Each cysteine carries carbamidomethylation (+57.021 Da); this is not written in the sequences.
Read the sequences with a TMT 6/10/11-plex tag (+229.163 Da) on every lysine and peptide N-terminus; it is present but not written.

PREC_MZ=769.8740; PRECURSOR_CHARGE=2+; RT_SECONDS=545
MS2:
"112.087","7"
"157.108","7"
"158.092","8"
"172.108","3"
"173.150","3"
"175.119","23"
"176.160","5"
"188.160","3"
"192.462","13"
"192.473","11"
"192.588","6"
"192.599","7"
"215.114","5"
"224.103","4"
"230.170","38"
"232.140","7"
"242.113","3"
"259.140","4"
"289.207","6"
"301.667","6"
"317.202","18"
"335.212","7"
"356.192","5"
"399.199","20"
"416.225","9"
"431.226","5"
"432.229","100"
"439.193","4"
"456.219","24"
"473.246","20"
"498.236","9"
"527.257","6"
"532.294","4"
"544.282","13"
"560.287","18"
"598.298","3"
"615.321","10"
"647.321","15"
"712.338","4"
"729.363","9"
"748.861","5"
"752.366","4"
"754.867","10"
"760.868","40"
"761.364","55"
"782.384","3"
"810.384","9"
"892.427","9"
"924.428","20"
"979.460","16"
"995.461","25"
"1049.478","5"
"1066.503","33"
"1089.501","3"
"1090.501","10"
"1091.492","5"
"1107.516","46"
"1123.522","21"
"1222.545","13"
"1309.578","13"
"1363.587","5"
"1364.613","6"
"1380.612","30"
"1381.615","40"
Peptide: SDQSYNAAGPSGR
Chance of being right: 99%
PTMs: only the fixed ones | Molecular formula: C60[13C]4H100N19[15N]O24 | Bond coverage: 11 of 12 | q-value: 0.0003 | Source protein: Replicative DNA helicase (dnaB, A0A6M4XFF4) | Location: 2-14 | Organism: Oceanidesulfovibrio marinus | Observed mass: 1537.733 Da
Fragment matches: immonium R-NH3 = 112.087 | y1-H2O = 157.108 | y1-NH3 = 158.092 | y1 = 175.119 | y2-NH3 = 215.114 | int. GPS-H2O = 224.103 | whole tag = 230.170 | y2 = 232.140 | int. GPS = 242.113 | a1 = 289.207 | b1 = 317.202 | y4-NH3 = 399.199 | y4 = 416.225 | b2 = 432.229 | y5-NH3 = 456.219 | y5 = 473.246 | y6-NH3 = 527.257 | a3 = 532.294 | y6 = 544.282 | b3 = 560.287 | y7-NH3 = 598.298 | y7 = 615.321 | b4 = 647.321 | y8-NH3 = 712.338 | y8 = 729.363 | prec-H2O++ = 760.868 | prec-NH3++ = 761.364 | a5 = 782.384 | b5 = 810.384 | y9 = 892.427 | b6 = 924.428 | y10 = 979.460 | b7 = 995.461 | b8-NH3 = 1049.478 | b8 = 1066.503 | y11-H2O = 1089.501 | y11 = 1107.516 | b9 = 1123.522 | y12 = 1222.545

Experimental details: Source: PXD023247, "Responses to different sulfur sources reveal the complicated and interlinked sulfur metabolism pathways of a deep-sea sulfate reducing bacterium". Sample from Oceanidesulfovibrio marinus. Sample conditions: run type: fraction series; strain: CS1; material: cells. The protease here was trypsin. Peptides were fragmented with HCD and the spectra were recorded on Q Exactive Plus.